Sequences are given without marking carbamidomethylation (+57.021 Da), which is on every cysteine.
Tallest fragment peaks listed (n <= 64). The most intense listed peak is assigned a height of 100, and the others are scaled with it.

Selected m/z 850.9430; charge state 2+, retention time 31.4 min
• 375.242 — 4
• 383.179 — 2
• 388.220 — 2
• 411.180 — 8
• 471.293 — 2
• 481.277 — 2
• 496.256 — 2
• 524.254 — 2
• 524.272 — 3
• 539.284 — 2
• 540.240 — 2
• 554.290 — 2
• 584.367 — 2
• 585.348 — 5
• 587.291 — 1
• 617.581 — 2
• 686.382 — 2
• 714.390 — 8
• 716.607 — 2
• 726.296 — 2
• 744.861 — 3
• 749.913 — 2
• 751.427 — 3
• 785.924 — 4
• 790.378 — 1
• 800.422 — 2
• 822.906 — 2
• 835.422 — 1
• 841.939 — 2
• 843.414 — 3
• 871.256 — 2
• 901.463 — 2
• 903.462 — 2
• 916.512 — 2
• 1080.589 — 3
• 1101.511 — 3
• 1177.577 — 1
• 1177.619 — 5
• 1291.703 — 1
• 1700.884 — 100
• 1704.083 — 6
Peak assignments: precursor 1700.88 | y12++ 714.39 | b4 411.18 | y10 1177.62 | b5 524.27 | b8 901.46 | y13++ 749.91 | precursor-H2O++ 841.94 | y7 800.42
Putative peptide: MAAHITYLSEPALQR (strong)
Precursor mass error: -0.1 ppm | Bonds covered: 5 of 14 | Species: Caulobacter vibrioides | Observed mass: 1699.871 Da | Order not shown by the fragments: M1-A2, T6-L8, S9-R15

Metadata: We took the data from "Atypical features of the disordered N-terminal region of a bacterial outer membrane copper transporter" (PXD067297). Organism of origin: Caulobacter vibrioides NA1000. Sample details: strain: NA1000; medium: PYE. The peptides result from digestion with trypsin. Spectra from timsTOF Pro.